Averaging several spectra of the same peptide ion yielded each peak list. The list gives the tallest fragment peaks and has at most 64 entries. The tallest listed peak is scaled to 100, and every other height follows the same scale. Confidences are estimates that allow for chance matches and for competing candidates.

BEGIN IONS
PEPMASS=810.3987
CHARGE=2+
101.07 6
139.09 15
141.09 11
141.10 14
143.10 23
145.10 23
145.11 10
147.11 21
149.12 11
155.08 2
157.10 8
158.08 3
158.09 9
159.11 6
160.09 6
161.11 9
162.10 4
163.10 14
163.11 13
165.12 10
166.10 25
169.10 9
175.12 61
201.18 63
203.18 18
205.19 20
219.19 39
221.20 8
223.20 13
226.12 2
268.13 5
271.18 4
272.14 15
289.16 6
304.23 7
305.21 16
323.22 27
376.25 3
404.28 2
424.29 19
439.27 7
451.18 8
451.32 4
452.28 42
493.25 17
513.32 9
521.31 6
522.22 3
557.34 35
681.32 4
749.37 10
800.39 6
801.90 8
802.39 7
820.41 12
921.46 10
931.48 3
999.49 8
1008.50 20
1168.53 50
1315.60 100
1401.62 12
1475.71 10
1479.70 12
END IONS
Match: [+304.2054]-FC[+57.0215]STAQQGFNR
Estimated probability: 99%
Chemical formula: C62[13C]7H106N21[15N]O21S
Share of listed intensity explained: 33%
Bonds covered: 9 of 10
Organism: Escherichia coli
Residues the ladder does not order: G8-F9
Annotation: 175.12 y1; 289.16 y2; 493.25 y4; 749.37 y6; 820.41 y7; 921.46 y8; 1008.50 y9; 1168.53 y10; 452.28 b1; 800.39 b4; 999.49 b6; 158.09 y1-17; 272.14 y2-17; 424.29 a1; 801.90 p-17(2+); 101.07 Q immonium; 305.21 tag ion; 802.39 p-17(2+) iso1

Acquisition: Source species: Escherichia coli. Dissociation method: HCD.